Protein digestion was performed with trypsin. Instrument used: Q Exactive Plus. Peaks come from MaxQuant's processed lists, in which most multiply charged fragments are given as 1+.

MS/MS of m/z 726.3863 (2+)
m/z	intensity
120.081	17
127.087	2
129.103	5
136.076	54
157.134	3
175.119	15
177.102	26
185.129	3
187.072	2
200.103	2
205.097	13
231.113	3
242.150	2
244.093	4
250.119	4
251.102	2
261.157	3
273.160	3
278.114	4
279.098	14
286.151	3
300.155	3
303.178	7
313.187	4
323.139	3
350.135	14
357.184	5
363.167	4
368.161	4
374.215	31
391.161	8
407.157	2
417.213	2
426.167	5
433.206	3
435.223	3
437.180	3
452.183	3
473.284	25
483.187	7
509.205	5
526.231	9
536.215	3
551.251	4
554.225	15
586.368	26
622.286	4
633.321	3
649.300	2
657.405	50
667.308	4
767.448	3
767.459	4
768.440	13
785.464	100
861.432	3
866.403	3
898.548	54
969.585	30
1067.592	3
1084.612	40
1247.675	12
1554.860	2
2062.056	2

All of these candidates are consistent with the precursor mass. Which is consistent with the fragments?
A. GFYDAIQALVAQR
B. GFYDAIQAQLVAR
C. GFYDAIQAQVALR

Choice A, GFYDAIQALVAQR. Series b and y, matched ions: 17 for A, 14 for B and 14 for C.

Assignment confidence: 99%
Interpreted peaks: y(7)+ (785.464); y(8)+ (898.548); imm(Y) (136.076); y(6)+ (657.405); y(10)+ (1084.612); y(3)+ (374.215); y(9)+ (969.585); a(2)+ (177.102); y(5)+ (586.368); y(4)+ (473.284); imm(F) (120.081); y(1)+ (175.119); b(5)+ (554.225); YDA internal (350.135); YD internal (279.098); b(2)+ (205.097); y(7)-NH3+ (768.440); y(11)+ (1247.675); a(5)+ (526.231); b(4)+ (483.187); y(2)+ (303.178); FYD internal (426.167); AIQ internal (313.187); b(3)+ (368.161); b(6)+ (667.308); AI internal (185.129); DAI internal (300.155); b(5)-H2O+ (536.215); AI-CO internal (157.134); b(8)+ (866.403); y(2)-NH3+ (286.151); y(10)-NH3+ (1067.592); YD-CO internal (251.102); IQ internal (242.150); DA internal (187.072); QA internal (200.103); b(6)-H2O+ (649.300)